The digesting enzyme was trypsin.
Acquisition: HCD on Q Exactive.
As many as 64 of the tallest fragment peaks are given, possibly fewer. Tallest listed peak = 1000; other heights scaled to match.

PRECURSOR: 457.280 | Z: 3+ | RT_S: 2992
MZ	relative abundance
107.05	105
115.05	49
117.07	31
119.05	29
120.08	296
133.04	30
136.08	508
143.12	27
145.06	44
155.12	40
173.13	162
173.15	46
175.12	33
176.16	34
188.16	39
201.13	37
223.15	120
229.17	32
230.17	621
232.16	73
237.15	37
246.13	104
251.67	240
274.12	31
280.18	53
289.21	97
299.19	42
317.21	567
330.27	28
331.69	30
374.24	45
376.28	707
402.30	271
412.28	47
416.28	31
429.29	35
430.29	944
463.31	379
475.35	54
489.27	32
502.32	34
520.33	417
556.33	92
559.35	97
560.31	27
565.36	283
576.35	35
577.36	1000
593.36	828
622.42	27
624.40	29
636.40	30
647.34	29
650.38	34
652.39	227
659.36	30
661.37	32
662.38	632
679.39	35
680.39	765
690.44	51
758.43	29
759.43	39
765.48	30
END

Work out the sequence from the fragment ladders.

In neutral form, the 3+ precursor at m/z 457.280 has a mass of 1368.818 Da.

Series: y; read from: C-terminus; start: water plus a proton (19.018):
y1 376.28: +357.26 = K(+229.16)
y2 463.31: +87.03 = S
y3 520.33: +57.02 = G
y4 577.36: +57.03 = G
y5 690.44: +113.08 = L/I
From the end of the y ladder to the whole peptide (MH+): 679.39 = a gap, left open

b ladder (N-terminus first), start = proton (1.007):
b1 317.21: +316.20 = S with the terminal +229.16
b2 430.29: +113.08 = L/I
b3 593.36: +163.07 = Y
b4 680.39: +87.03 = S

matched_peptide = (tmt)-SLYSLGGSK(tmt); calculated_mass = 1368.802 Da. These steps cannot tell L from I.

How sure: confident
Marked peaks:
m/z 115.05: int. GG
m/z 117.07: int. GS-CO
m/z 136.08: immonium Y
m/z 145.06: int. GS
m/z 173.13: int. SL-CO
m/z 201.13: int. SL
m/z 223.15: y2-H2O(2+)
m/z 230.17: intact tag
m/z 232.16: y2(2+)
m/z 251.67: y3-H2O(2+)
m/z 280.18: y4-H2O(2+)
m/z 289.21: a1
m/z 317.21: b1
m/z 376.28: y1
m/z 402.30: a2
m/z 412.28: b2-H2O
m/z 430.29: b2
m/z 463.31: y2
m/z 502.32: y3-H2O
m/z 520.33: y3
m/z 559.35: y4-H2O
m/z 565.36: a3
m/z 577.36: y4
m/z 593.36: b3
m/z 652.39: a4
m/z 662.38: b4-H2O
m/z 680.39: b4
m/z 690.44: y5